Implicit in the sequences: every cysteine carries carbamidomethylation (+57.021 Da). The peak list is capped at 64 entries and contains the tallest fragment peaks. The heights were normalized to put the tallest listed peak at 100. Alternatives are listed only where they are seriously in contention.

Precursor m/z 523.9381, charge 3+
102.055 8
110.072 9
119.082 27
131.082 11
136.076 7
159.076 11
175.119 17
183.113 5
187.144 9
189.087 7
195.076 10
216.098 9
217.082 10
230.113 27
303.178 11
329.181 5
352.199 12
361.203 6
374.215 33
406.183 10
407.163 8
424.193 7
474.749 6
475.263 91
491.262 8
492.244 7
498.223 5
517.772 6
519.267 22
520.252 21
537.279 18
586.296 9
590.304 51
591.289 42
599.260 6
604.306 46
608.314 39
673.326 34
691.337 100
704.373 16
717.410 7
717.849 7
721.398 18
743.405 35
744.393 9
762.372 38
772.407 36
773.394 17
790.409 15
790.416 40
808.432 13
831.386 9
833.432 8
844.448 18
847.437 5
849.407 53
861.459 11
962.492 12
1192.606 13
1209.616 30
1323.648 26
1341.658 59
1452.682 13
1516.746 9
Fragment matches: 102.055 -> immonium E, 110.072 -> immonium H, 131.082 -> internal AS-CO, 159.076 -> internal AS, 175.119 -> y1, 189.087 -> internal SE-CO, 217.082 -> internal SE, 303.178 -> y2, 352.199 -> b7-H2O^2+, 361.203 -> b7^2+, 374.215 -> y3, 406.183 -> b4-H2O, 424.193 -> b4, 474.749 -> b10-H2O^2+, 475.263 -> y4, 519.267 -> b5-H2O, 520.252 -> b5-NH3, 537.279 -> b5, 586.296 -> y5-H2O, 590.304 -> b6-H2O, 591.289 -> b6-NH3, 604.306 -> y5, 608.314 -> b6, 673.326 -> y6-H2O, 691.337 -> y6, 704.373 -> b7-NH3, 721.398 -> b7, 762.372 -> y7, 790.416 -> b8-H2O, 808.432 -> b8, 849.407 -> y8, 861.459 -> b9-H2O, 962.492 -> y9
Possible sequences:
  QASHLALSASETAQR (confident, 99%)
Modifications: none | Formula: C64H108N22O24 | Calculated monoisotopic mass: 1568.7907 Da | Precursor mass error: +1.1 ppm | Bond coverage: 11 of 14 | Protein: Methyl-accepting chemotaxis protein I (tsr, P02942) | Organism: Escherichia coli | Measured neutral mass: 1568.792 Da

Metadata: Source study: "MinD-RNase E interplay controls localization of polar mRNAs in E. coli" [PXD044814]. Species of origin: Escherichia coli. The digestion used trypsin. Acquired on Q Exactive Plus. Peaks come from MaxQuant's processed lists, in which most multiply charged fragments are given as 1+.